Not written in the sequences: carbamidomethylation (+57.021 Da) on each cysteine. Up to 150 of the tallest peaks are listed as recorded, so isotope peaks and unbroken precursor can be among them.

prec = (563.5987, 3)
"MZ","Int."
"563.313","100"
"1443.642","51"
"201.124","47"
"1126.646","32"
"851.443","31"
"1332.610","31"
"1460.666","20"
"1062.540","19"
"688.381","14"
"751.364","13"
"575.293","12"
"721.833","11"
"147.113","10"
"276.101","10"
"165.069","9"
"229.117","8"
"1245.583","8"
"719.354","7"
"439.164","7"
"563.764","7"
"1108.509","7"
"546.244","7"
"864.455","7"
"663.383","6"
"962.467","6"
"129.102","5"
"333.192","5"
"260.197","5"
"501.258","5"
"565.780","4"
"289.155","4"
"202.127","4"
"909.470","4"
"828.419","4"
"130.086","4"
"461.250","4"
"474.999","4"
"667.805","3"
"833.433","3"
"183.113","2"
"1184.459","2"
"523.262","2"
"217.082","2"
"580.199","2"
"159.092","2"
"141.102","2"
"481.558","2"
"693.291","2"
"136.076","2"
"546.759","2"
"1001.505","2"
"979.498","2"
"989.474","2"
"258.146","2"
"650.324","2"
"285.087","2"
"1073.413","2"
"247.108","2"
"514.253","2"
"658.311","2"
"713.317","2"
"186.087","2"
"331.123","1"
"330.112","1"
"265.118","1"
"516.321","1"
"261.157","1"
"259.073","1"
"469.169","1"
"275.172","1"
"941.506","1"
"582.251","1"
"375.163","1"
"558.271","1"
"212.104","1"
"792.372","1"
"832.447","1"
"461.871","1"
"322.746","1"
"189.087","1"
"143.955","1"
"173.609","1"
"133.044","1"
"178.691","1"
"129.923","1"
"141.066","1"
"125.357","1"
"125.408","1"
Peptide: DLQSDEHITCTEIK
Assignment confidence: 99%
Alternative assignments: -
Modifications: only the fixed ones
Precursor mass error: +1.2 ppm
Bond coverage: 10 of 13
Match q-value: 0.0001
From protein: Ribosome assembly protein 1 (LOC113503609, A0A7E5WLA0)
Neutral mass: 1687.774 Da
Order not fixed by the main ion series: D1-L2, C10-E12
Marked peaks: y12-NH3+ = 1443.64, a2+ = 201.12, y11+ = 1332.61, y12+ = 1460.67, y6+ = 751.36, y12-H2O++ = 721.83, y1+ = 147.11, b2+ = 229.12, y10+ = 1245.58, y7+ = 864.46, y1-H2O+ = 129.10, y2+ = 260.20, y8++ = 501.26, y9++ = 565.78, a2+ 13C = 202.13, y1-NH3+ = 130.09, y8+ = 1001.51, y5+ = 650.32, int QSD = 331.12, int SDEH = 469.17, C(cam) immonium = 133.04

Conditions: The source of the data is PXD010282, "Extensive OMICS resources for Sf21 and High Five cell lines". Organisms in this study: Spodoptera frugiperda and Trichoplusia ni. The proteins had been digested by trypsin. Note that fragments of known charge are reported as if singly charged.